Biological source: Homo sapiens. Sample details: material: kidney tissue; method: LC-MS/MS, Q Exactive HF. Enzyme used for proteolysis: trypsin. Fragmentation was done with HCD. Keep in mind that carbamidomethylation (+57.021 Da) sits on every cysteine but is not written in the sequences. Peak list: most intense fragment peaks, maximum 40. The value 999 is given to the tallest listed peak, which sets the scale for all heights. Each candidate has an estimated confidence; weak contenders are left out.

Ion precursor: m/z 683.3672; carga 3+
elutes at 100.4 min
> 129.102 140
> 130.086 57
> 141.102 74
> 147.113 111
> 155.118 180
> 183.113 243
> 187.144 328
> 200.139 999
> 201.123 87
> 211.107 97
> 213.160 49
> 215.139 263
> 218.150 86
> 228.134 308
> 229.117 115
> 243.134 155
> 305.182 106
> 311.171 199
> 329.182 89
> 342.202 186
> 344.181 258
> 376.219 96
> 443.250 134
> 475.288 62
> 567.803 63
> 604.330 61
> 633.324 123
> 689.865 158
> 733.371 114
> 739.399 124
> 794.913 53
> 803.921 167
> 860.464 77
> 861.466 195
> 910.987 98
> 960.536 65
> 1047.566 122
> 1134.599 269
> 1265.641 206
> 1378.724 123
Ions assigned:
y1 147.113
y2 218.150
y3 305.182
y4 376.219
y5 475.288
y6 604.330
y7 733.371
y8 861.466
y9 960.536
y10 1047.566
y11 1134.599
y11++ 567.803
y12 1265.641
y12++ 633.324
y13 1378.724
y13++ 689.865
y14++ 739.399
y15++ 803.921
y16++ 860.464
y17++ 910.987
b2 228.134
b3 329.182
y1-H2O 129.102
y1-NH3 130.086
y2-NH3 201.123
y15-H2O++ 794.913
b2-NH3 211.107
b3-H2O 311.171
a2 200.139
int(LT-CO) 187.144
int(VL) 213.160
int(LT) 215.139
int(EV) 229.117
int(IE) 243.134
int(IEV) 342.202
int(TIE) 344.181
int(TIEV) 443.250
Plausible peptides:
1) NLTIEVLMSSVKEEVASAK [0.99]
Matched intensity: 92% | Protein: Solute carrier family 22 member 11 (SLC22A11, Q9NSA0) | Position in protein: 310-328 | Taxon: Homo sapiens | Neutral mass: 2047.080 Da